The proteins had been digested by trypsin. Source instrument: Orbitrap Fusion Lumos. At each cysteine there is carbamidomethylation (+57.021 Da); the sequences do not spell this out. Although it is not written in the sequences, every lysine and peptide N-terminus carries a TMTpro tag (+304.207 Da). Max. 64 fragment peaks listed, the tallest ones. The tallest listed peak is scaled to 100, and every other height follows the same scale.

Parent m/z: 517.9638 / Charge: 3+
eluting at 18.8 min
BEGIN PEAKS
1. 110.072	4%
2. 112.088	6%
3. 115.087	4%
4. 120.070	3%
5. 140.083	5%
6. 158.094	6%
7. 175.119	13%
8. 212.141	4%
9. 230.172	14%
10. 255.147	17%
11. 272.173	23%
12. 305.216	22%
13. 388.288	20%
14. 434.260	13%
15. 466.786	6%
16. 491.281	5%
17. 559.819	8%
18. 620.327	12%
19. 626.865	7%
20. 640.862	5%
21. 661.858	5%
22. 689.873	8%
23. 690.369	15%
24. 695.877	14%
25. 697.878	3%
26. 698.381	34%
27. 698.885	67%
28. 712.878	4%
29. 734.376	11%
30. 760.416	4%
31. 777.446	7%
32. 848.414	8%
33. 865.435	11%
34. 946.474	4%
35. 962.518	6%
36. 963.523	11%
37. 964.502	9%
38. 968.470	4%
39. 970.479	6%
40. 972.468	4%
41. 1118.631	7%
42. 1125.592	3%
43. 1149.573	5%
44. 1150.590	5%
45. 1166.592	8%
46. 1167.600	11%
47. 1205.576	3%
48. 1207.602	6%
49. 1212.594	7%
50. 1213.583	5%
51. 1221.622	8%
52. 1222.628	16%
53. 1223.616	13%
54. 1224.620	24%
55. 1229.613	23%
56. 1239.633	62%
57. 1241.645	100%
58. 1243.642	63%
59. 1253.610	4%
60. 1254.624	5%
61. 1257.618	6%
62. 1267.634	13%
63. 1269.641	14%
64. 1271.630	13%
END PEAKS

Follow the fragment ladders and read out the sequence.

The 3+ precursor at m/z 517.9638 corresponds to a neutral mass of 1550.870 Da.

y-ion ladder, read starting at the C-terminus, from H2O plus a proton (19.018):
y1 175.119: +156.101 = R
y2 272.173: +97.054 = P
y? 1118.631: +846.458 = an unassigned stretch
Delta mass, final y ion to intact peptide (MH+): 433.25 = E with the terminal +304.21

Stepping through the b ions from the N-terminus, beginning from a proton (1.007):
b1 434.260: +433.253 = E with the terminal +304.21
b2 491.281: +57.021 = G
b3 620.327: +129.046 = E
b5 848.414: +228.087 = a gap that may be M + P, or N + N (this step gives no order)
MH+ minus water minus the last b ion: 685.45 = an unassigned stretch

Joining the ladders at b 848.414 and y 272.173: 432.30 = K(+304.21)

Reading, N- to C-terminus: EGE[228.087 Da]KPR (unresolved stretches are given as masses).

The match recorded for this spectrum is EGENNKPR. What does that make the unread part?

NN weighs 228.086, for the gap of 228.087.
Its calculated mass is 1550.866 Da, and the precursor gives 1550.870.

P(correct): 99%
Ions assigned:
m/z 112.088: imm. R-17
m/z 158.094: y1-17
m/z 175.119: y1
m/z 255.147: y2-17
m/z 272.173: y2
m/z 305.216: cleaved tag
m/z 434.260: b1
m/z 466.786: y5^2+
m/z 491.281: b2
m/z 559.819: y7^2+
m/z 620.327: b3
m/z 640.862: b6^2+
m/z 848.414: b5
m/z 1118.631: y7